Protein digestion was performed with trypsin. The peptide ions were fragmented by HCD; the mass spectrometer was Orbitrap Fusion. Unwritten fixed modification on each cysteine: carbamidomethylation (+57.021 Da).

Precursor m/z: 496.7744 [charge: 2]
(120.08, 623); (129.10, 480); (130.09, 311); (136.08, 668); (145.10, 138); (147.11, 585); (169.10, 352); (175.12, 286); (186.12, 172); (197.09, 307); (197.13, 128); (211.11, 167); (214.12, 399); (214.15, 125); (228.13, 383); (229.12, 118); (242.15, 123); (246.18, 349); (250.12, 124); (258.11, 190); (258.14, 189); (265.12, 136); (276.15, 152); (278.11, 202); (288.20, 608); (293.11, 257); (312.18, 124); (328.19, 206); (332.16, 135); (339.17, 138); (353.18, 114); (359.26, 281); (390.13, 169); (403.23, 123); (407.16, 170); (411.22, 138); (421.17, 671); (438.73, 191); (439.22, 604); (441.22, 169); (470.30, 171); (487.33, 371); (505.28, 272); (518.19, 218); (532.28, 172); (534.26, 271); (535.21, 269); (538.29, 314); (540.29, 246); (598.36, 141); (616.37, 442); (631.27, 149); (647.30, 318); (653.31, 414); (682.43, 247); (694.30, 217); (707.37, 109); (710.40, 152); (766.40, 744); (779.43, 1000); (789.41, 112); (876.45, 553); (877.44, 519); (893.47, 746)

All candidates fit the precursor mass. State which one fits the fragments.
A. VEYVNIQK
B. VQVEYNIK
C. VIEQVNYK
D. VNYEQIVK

D, peptide VNYEQIVK. b and y ion matches: 3 for A, 3 for B, 2 for C and 8 for D.

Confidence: high
Peak identities:
779.43	y(6)
893.47	y(7)
421.17	internal-YEQ
136.08	immonium Y
147.11	y(1)
876.45	y(7)-17
129.10	y(1)-18
616.37	y(5)
214.12	b(2)
487.33	y(4)
246.18	y(2)
130.09	y(1)-17
197.09	b(2)-17
359.26	y(3)
534.26	internal-YEQI
438.73	y(7)-17(2+)
186.12	a(2)
407.16	internal-NYE
598.36	y(5)-18
Probable second peptide in the scan: VQIDVYEK [z=2] - b(2) 228.13, y(2) 276.15, y(3) 439.22, y(4) 538.29, y(5) 653.31, y(6) 766.40